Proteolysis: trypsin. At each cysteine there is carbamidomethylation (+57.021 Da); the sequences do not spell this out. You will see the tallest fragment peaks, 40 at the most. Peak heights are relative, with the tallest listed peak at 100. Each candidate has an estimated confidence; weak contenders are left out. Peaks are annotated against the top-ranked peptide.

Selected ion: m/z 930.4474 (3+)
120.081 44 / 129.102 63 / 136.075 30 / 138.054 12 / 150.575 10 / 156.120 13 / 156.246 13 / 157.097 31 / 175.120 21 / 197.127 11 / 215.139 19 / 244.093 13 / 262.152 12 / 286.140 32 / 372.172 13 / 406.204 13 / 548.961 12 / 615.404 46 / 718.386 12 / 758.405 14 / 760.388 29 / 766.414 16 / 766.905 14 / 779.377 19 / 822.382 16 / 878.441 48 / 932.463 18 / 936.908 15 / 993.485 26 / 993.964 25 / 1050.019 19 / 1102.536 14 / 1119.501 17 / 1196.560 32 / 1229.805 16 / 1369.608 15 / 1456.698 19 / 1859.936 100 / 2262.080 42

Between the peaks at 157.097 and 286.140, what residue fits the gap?
For a gap of 129.043, the match is glutamate (E), with residue mass 129.043.

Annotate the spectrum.
175.12: y1 +R | 262.15: y2 +S | 760.39: y6 | 1119.50: y9 +DED | 1369.61: y11 +HL | 936.91: y15^2 | 1050.02: y17^2 +IL | 2262.08: y18 +Y | 157.10: b2 +GV | 286.14: b3 +E | 779.38: b13^2 | 129.10: a2 | 136.08: imm(Y)

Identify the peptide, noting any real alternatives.
GVELEYILETWSHLDEDQQELSR
Probability correct: 0.99

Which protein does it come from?
Nesprin-1 (SYNE1, Q8NF91), residues 6681 to 6703.

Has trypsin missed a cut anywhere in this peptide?
None.

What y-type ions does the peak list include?
y1, y2, y6, y9, y11, y15, y17 and y18.

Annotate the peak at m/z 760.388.
The m/z 760.388 peak is y6, meaning the last 6 residues (QQELSR), charge 1+.